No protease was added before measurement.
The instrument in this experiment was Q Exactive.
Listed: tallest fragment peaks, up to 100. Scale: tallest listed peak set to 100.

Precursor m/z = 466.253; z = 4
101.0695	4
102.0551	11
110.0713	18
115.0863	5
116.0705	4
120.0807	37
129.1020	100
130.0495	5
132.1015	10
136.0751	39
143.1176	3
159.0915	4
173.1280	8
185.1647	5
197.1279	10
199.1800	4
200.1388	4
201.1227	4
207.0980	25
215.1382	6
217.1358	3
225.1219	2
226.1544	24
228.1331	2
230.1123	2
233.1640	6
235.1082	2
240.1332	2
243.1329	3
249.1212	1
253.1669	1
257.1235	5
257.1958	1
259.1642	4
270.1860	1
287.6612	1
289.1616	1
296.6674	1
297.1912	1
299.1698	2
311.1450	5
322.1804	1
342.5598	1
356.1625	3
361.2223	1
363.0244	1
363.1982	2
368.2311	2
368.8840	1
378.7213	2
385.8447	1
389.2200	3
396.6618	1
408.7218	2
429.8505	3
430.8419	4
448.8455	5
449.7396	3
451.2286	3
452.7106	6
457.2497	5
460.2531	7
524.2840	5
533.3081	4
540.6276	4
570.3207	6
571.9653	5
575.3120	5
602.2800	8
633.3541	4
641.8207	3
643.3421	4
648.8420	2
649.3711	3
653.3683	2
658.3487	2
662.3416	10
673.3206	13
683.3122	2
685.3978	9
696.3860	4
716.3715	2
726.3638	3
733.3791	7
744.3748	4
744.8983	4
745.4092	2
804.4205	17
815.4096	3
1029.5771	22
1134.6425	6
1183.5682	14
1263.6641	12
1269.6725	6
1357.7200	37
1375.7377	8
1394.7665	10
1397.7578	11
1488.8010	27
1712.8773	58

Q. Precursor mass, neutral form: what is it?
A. The calculation (m/z − 1.00728) × 4 returns 1860.983 Da.

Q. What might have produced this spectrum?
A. ELMPKYAPKAASARTDL (confidence 99%)

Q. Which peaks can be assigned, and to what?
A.
mz,ion
132.1015,y1
575.3120,y5
662.3416,y6
733.3791,y7
804.4205,y8
1029.5771,y10
1263.6641,y12
696.3860,y13²⁺
1488.8010,y14
744.8983,y14²⁺
540.6276,y15³⁺
243.1329,b2
225.1219,b2-H2O
356.1625,b3-H2O
744.3748,b6-H2O
815.4096,b7-H2O
1269.6725,b12-H2O
1712.8773,b16-H2O
102.0551,a1
215.1382,a2
230.1123,internal-AAS
297.1912,internal-APK
363.1982,internal-KYA
389.2200,internal-PKY
460.2531,internal-PKYA
685.3978,internal-PKYAPK
136.0751,Imm-Y

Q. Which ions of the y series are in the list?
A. y1, y5, y6, y7, y8, y10, y12, y13, y14 and y15.

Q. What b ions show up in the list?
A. b2.

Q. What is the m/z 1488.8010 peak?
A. m/z 1488.8010 is y14: the last 14 residues (PKYAPKAASARTDL), charge 1+.

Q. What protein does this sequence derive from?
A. Mesencephalic astrocyte-derived neurotrophic factor (Manf, Q9CXI5), residues 163 to 179.